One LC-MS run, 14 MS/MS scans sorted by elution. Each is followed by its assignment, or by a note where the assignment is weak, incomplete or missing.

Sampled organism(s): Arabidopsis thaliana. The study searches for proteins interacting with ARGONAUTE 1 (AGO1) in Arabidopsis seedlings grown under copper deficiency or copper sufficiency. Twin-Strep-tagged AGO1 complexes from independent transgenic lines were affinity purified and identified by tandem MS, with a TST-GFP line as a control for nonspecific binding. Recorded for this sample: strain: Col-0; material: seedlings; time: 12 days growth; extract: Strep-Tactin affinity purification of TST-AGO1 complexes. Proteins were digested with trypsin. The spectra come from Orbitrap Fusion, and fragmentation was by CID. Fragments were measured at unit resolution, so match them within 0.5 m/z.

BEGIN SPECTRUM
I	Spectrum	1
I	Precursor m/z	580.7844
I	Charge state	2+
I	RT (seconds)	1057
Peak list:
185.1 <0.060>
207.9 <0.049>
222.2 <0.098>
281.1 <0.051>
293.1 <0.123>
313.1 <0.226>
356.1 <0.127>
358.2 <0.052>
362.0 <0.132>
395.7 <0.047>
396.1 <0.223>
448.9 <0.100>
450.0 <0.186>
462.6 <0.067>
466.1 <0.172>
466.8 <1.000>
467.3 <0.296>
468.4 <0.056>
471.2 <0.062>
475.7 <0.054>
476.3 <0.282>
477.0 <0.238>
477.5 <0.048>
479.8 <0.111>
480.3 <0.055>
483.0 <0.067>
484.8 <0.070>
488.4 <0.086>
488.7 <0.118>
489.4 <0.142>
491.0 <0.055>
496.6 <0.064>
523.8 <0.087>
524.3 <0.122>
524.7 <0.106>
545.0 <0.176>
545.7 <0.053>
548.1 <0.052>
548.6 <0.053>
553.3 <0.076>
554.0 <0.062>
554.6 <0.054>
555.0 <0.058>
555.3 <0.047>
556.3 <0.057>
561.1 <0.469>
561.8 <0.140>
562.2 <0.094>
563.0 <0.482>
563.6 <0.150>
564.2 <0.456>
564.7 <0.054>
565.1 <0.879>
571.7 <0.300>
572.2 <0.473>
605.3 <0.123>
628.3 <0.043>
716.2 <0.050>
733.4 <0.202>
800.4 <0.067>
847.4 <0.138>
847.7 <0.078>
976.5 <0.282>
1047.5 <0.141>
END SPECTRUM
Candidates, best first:
1. IAENQENSQK, probability 99%
Calculated mass: 1159.5469 Da | Measured neutral mass: 1159.554 Da
Assignments: 185.1 = b(2), 476.3 = y(4), 479.8 = y(8)-18^2, 488.7 = y(8)^2, 524.3 = y(9)^2, 556.3 = b(5), 572.2 = p-18^2, 605.3 = y(5), 733.4 = y(6), 847.4 = y(7), 976.5 = y(8), 1047.5 = y(9)

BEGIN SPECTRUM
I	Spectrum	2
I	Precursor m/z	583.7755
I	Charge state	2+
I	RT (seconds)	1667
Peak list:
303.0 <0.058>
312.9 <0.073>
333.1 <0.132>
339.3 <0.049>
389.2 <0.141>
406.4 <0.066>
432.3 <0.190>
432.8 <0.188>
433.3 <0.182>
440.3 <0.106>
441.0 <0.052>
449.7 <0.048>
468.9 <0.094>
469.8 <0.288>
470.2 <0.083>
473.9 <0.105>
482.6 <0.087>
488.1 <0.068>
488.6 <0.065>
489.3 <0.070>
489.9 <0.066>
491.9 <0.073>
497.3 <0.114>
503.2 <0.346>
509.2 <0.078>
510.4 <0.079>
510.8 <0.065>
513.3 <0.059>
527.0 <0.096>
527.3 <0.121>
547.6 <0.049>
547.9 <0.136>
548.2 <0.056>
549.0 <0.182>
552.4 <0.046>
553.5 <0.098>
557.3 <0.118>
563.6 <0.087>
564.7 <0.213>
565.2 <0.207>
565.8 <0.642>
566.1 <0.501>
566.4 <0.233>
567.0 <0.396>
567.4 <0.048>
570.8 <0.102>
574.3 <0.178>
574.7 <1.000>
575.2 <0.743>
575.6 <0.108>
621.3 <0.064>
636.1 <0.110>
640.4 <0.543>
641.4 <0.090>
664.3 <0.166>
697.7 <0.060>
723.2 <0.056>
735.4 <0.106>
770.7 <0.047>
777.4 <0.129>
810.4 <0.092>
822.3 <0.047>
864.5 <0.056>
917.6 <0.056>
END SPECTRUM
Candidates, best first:
1. (ac)-MESHHASLGR, probability 99%
Calculated mass: 1165.5298 Da | Measured neutral mass: 1165.536 Da
Assignments: 303.0 = b(2), 389.2 = y(7)^2, 432.3 = y(4), 432.8 = y(8)^2, 503.2 = y(5), 509.2 = b(4)-18, 527.3 = b(4), 574.7 = p-18^2, 640.4 = y(6), 641.4 = y(6) iso1, 664.3 = b(5), 735.4 = b(6), 777.4 = y(7), 822.3 = b(7), 864.5 = y(8)

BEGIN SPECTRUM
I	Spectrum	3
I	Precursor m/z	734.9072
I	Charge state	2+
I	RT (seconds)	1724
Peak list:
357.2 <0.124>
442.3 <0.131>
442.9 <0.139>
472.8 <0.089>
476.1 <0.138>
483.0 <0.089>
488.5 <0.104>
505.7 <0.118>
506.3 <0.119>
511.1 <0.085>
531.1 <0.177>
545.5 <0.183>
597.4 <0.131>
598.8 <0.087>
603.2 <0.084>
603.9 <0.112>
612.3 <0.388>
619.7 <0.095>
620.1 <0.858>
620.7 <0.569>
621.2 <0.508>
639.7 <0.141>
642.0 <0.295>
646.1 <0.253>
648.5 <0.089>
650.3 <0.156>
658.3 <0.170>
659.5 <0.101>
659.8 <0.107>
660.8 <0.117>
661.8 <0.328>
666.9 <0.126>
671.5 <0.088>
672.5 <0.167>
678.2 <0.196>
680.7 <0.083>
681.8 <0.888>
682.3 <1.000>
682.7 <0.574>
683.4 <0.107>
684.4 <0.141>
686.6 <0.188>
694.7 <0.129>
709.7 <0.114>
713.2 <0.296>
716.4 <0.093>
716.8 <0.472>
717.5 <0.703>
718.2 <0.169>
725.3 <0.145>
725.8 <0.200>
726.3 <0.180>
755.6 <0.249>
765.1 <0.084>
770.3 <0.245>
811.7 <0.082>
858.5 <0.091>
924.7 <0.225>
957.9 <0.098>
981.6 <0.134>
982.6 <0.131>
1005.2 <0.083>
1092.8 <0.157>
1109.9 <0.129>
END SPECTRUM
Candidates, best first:
1. TEEKGITVVHEVK, probability 99%
Calculated mass: 1467.7933 Da | Measured neutral mass: 1467.800 Da
Assignments: 488.5 = b(4), 545.5 = b(5), 620.1 = y(11)^2, 658.3 = b(6), 726.3 = p-18^2, 811.7 = y(7), 858.5 = b(8), 924.7 = y(8), 981.6 = y(9), 1109.9 = y(10)

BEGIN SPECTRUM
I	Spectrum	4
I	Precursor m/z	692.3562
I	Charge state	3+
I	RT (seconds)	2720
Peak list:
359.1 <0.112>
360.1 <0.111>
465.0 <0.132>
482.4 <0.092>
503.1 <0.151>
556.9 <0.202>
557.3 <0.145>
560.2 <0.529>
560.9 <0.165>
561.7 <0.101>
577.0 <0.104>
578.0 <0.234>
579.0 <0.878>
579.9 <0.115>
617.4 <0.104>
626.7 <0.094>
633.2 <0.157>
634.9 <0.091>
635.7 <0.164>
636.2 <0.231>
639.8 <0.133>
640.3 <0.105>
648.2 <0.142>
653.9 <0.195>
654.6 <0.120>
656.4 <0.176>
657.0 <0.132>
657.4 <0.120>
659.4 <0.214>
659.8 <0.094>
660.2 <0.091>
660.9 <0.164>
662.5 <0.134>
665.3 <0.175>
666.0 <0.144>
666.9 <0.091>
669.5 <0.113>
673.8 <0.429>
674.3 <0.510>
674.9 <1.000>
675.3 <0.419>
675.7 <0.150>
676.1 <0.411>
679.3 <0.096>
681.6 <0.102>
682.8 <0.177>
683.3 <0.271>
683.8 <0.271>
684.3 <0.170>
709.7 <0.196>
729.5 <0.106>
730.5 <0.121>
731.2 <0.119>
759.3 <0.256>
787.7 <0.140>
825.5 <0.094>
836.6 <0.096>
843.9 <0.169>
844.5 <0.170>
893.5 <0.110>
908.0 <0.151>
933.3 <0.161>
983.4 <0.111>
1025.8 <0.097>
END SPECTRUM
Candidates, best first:
1. EIKDEDARLIYINDPDR, probability 50%
Measured neutral mass: 2074.047 Da
Assignments: 560.2 = y(9)^2, 674.3 = b(11)^2, 729.5 = y(6), 730.5 = b(12)^2 or b(6), 731.2 = y(12)^2, 787.7 = b(13)^2, 893.5 = b(15)^2

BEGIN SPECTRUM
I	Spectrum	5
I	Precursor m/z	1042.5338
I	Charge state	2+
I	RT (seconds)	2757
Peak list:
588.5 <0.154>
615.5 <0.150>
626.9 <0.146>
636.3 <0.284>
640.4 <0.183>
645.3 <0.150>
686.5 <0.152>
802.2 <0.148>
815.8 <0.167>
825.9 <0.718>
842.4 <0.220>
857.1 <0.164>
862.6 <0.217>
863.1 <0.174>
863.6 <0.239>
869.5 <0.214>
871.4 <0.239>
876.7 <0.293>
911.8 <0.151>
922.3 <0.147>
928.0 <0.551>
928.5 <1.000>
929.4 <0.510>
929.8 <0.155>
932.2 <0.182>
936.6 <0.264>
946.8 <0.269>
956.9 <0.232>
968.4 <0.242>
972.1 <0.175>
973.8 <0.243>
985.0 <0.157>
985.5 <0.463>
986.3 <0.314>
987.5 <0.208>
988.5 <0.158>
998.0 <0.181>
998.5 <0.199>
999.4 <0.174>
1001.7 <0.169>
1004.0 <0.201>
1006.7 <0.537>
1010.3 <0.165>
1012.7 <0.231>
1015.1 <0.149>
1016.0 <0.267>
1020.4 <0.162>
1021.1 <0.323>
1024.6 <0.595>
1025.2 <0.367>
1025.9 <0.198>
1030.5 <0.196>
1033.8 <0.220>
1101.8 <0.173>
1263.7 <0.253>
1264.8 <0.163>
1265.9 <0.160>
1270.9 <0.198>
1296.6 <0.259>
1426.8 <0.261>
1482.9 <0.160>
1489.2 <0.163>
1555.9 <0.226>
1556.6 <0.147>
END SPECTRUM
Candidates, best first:
1. TQVTVEYYNDKGAMVPIR, probability 99%
Calculated mass: 2083.0408 Da | Measured neutral mass: 2083.053 Da
Assignments: 615.5 = y(5), 640.4 = b(6)-18, 686.5 = y(6), 871.4 = y(8), 928.5 = y(16)^2, 1033.8 = p-18^2, 1263.7 = y(11), 1264.8 = y(11) iso1, 1426.8 = y(12), 1555.9 = y(13)

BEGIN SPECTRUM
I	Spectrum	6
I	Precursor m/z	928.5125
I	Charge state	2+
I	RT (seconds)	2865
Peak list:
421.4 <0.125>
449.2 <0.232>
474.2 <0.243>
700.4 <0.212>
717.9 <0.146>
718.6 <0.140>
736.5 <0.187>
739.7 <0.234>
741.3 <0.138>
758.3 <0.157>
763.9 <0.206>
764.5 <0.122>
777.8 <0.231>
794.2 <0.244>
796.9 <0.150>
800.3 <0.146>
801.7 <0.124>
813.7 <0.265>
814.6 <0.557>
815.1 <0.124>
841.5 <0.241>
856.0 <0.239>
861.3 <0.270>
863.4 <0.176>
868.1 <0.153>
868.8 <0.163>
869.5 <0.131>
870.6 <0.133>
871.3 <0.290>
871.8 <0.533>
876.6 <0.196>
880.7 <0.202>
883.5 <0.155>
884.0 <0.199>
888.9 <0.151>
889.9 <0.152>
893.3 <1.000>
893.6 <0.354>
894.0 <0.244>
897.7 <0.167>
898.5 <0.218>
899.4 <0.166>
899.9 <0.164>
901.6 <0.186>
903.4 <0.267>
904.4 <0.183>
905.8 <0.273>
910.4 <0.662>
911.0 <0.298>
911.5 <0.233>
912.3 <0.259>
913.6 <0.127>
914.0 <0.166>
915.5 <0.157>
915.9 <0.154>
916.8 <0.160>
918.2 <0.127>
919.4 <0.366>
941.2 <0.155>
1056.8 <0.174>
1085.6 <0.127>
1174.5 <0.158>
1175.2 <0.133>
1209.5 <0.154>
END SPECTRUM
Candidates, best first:
1. KLTENGQAVDLNVVLDK, probability 90%
Calculated mass: 1855.0051 Da | Measured neutral mass: 1855.010 Da
Assignments: 474.2 = y(4), 800.3 = y(7), 915.5 = y(8), 919.4 = p-18^2, 1085.6 = y(10)

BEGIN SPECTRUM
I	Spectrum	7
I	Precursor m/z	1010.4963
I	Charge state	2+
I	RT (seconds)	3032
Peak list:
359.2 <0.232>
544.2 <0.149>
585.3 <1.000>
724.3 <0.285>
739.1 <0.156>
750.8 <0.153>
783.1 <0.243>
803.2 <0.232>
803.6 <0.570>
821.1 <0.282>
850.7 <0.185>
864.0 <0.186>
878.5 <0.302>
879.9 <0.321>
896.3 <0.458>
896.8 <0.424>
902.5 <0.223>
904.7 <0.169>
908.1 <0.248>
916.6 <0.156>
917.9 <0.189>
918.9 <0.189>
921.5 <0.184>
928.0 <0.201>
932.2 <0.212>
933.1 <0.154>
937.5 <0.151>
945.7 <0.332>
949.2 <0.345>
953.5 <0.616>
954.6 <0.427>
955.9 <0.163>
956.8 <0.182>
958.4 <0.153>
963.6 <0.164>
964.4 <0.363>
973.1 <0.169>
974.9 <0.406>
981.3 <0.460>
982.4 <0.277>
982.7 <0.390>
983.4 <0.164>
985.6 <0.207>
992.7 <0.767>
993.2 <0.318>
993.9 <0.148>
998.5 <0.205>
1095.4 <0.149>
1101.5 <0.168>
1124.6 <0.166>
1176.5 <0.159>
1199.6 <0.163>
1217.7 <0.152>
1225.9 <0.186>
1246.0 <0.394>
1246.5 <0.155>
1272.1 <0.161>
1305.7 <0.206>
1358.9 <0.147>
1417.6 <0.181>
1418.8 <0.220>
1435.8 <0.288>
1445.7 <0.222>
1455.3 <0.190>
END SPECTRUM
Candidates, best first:
1. TSNNASSLGGQSISMPEALR, probability 90%
Calculated mass: 2018.9691 Da | Measured neutral mass: 2018.978 Da
Assignments: 359.2 = y(3), 585.3 = y(5), 803.6 = y(7), 916.6 = y(8), 985.6 = y(9)-18, 1199.6 = b(13)-18, 1217.7 = b(13), 1246.0 = y(12), 1358.9 = y(13), 1417.6 = b(15)-18, 1418.8 = b(15)-17, 1435.8 = b(15), 1445.7 = y(14)

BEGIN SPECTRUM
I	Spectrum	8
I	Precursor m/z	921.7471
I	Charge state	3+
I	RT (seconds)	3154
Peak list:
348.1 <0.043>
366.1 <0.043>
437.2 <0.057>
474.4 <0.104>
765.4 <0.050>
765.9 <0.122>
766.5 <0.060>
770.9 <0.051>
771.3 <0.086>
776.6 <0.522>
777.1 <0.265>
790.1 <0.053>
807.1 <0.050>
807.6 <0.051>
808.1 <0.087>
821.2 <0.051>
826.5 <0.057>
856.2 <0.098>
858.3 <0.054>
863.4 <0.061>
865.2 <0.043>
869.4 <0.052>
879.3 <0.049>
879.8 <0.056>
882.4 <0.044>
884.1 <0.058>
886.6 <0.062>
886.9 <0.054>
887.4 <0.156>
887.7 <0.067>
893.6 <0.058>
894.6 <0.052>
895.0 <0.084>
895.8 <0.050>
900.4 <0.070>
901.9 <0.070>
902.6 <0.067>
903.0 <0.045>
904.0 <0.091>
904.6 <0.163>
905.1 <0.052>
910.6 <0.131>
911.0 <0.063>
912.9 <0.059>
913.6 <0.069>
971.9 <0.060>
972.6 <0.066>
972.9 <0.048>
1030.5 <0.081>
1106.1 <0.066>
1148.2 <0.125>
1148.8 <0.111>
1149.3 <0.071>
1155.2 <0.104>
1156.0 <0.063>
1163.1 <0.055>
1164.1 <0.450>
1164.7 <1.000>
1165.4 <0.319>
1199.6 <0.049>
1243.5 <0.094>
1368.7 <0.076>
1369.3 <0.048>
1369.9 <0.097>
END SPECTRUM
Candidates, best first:
1. C(cam)FELEMEESNTQAVGTEFLDSAQK, probability 60%
Measured neutral mass: 2762.219 Da
Assignments: 437.2 = b(3), 776.6 = b(13)-18^2, 808.1 = y(7), 863.4 = b(15)^2, 904.0 = y(17)-18^2, 912.9 = y(17)^2, 1155.2 = b(9) or y(21)-18^2, 1164.1 = y(21)^2

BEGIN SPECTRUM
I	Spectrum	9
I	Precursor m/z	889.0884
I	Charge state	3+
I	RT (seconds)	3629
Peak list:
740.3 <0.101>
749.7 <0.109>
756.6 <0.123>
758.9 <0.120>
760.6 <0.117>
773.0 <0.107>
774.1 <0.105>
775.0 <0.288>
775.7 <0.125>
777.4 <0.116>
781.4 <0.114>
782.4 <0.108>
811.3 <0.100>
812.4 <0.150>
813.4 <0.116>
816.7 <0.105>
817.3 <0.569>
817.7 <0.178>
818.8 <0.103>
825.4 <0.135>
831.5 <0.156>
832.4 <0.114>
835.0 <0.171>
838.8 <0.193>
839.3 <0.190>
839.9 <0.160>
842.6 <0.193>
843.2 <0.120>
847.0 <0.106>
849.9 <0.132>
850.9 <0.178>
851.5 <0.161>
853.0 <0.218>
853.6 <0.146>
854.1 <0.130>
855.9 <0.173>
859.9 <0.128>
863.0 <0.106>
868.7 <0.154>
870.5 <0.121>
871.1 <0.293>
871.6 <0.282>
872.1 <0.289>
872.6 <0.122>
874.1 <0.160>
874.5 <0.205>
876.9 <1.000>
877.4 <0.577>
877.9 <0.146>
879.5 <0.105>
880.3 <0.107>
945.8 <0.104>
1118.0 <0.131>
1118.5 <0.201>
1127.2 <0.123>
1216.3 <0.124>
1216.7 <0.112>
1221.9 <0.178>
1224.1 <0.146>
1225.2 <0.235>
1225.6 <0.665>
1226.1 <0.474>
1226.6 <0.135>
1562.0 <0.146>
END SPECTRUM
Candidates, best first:
1. TIDEEKEEGTDGGGTNGAMANRTIAK, probability 90%
Calculated mass: 2664.2297 Da | Measured neutral mass: 2664.243 Da
Assignments: 760.6 = b(15)^2, 817.3 = b(16)^2, 1225.6 = y(24)^2

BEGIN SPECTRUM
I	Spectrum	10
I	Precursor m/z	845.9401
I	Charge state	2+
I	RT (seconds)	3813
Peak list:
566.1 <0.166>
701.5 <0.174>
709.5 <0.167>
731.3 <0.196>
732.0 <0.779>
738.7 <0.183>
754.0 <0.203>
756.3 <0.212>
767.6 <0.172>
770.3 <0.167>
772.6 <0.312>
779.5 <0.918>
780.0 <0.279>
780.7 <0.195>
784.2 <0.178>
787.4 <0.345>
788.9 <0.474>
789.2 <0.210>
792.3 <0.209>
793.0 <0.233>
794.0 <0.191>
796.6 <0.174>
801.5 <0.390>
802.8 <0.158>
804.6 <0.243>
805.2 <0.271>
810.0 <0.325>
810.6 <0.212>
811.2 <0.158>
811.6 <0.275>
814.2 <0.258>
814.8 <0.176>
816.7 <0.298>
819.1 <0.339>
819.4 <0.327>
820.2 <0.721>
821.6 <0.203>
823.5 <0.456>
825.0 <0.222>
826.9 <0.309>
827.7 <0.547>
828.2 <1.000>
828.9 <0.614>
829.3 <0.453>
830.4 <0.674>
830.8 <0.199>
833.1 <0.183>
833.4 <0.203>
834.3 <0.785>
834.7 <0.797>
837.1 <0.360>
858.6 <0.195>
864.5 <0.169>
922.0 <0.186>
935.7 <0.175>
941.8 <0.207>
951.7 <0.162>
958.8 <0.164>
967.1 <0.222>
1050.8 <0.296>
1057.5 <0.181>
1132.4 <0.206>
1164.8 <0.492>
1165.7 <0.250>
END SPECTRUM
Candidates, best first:
1. LAGGDLNDGVSFDGLLK, probability 90%
Calculated mass: 1689.8574 Da | Measured neutral mass: 1689.866 Da
Assignments: 756.3 = b(8), 779.5 = y(7), 837.1 = p-18^2, 935.7 = y(9), 1050.8 = y(10), 1164.8 = y(11), 1165.7 = y(11) iso1

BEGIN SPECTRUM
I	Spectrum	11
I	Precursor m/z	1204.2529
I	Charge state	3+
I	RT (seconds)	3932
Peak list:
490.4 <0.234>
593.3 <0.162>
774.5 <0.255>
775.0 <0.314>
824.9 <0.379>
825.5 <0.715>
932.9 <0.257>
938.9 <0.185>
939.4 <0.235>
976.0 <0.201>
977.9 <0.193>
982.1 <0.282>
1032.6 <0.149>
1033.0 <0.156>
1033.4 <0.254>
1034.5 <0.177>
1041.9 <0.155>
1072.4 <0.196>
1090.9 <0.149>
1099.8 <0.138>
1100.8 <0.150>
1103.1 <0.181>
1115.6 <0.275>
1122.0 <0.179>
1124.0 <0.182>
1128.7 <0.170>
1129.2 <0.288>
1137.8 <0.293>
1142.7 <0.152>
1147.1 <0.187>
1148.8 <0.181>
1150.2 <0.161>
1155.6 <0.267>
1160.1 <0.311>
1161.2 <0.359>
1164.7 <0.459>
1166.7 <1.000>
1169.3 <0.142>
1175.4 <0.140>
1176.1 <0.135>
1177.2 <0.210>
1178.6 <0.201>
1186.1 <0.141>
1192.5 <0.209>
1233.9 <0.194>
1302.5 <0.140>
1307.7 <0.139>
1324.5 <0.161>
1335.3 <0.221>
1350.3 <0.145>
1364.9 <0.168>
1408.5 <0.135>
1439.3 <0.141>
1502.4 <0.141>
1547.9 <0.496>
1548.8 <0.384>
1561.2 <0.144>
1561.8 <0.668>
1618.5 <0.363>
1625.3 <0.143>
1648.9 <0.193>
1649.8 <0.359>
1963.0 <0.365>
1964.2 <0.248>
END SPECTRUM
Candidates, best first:
1. (ac)-ATFGAPATANSNPNKSYEVTPSPADSISSLSFSPR, probability 60%
Measured neutral mass: 3609.737 Da
Assignments: 490.4 = b(5), 593.3 = y(5), 774.5 = y(15)^2, 824.9 = y(16)^2, 932.9 = b(18)^2, 939.4 = y(18)^2, 982.1 = b(19)^2, 1033.0 = b(20)^2, 1115.6 = b(22)-18^2, 1166.7 = y(34)^3, 1178.6 = y(11)-17, 1233.9 = y(23)^2, 1547.9 = y(15), 1548.8 = y(15) iso1, 1561.2 = y(30)^2, 1625.3 = y(32)^2, 1648.9 = y(16), 1963.0 = b(19), 1964.2 = b(19) iso1

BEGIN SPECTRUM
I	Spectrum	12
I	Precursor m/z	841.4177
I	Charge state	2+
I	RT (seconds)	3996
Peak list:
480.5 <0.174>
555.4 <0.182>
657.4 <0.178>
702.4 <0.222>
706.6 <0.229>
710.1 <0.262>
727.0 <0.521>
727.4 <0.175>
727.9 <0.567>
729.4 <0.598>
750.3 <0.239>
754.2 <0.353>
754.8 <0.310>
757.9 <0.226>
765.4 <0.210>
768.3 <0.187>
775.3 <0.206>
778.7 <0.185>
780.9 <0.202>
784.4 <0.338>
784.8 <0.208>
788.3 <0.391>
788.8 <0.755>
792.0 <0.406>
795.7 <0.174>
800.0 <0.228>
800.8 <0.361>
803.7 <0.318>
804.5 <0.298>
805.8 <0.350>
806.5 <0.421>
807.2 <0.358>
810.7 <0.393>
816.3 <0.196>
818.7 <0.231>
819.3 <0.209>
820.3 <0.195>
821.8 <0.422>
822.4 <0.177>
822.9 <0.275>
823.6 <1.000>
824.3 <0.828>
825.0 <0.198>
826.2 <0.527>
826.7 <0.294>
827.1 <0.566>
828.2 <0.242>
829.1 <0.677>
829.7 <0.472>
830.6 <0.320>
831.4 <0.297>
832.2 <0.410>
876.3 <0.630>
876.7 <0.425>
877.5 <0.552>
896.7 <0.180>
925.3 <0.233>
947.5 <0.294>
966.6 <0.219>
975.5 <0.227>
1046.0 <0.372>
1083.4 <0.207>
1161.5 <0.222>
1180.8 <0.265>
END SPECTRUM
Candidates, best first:
1. MEEIGFVFPTDIQR, probability 60%
Measured neutral mass: 1680.821 Da
Assignments: 729.4 = y(6), 806.5 = b(7), 832.2 = p-18^2, 876.3 = y(7), 975.5 = y(8)

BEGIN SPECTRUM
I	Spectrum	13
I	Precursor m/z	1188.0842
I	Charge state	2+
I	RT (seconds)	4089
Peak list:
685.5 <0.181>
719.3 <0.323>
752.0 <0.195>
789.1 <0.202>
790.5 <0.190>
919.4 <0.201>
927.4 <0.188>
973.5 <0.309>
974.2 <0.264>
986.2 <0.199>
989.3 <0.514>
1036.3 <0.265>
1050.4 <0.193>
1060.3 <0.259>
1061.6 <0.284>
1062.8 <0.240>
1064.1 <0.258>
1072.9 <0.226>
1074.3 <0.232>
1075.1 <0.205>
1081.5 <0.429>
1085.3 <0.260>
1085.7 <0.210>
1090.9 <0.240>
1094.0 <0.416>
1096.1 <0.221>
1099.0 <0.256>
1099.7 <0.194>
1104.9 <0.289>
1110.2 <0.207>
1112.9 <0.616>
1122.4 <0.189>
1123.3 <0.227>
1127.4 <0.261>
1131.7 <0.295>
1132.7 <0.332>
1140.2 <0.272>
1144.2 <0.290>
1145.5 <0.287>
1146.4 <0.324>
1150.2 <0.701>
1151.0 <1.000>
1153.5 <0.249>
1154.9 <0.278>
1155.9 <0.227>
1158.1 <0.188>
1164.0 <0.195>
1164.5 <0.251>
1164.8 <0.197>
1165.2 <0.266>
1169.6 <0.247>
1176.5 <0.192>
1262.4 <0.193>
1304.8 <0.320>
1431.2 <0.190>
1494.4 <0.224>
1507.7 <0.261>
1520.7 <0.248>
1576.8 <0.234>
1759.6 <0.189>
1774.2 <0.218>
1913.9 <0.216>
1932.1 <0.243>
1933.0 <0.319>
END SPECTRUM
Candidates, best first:
1. KISDGDLQDVLMAAQAAADSAER, probability 90%
Calculated mass: 2374.1435 Da | Measured neutral mass: 2374.154 Da
Assignments: 719.3 = y(7), 790.5 = y(8), 989.3 = y(10), 1060.3 = y(11), 1304.8 = y(13), 1759.6 = y(17), 1913.9 = b(19)

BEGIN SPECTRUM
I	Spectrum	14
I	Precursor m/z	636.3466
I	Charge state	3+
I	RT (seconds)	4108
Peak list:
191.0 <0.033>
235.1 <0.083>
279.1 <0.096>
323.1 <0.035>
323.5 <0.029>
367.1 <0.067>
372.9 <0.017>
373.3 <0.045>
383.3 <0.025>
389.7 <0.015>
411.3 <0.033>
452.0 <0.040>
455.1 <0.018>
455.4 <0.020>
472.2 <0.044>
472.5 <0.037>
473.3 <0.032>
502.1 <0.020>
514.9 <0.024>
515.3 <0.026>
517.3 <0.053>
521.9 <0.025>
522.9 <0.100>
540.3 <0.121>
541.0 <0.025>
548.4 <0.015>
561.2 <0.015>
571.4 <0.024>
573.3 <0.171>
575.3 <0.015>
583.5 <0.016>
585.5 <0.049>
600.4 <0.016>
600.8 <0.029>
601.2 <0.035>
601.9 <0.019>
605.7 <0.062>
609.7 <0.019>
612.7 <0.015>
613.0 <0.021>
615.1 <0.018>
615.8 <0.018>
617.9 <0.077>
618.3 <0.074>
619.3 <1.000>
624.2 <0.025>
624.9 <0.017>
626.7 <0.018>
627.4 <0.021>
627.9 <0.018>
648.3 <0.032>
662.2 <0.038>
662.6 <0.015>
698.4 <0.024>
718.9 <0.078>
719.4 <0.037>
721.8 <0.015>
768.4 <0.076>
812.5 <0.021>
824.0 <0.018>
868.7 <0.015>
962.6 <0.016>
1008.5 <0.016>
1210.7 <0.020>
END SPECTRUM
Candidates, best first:
1. WSLIAGHLPGRTDNEIK, probability 75%
Measured neutral mass: 1906.018 Da
Assignments: 383.3 = b(7)^2, 515.3 = y(9)^2, 601.2 = y(5)-17, 618.3 = y(5), 719.4 = y(6)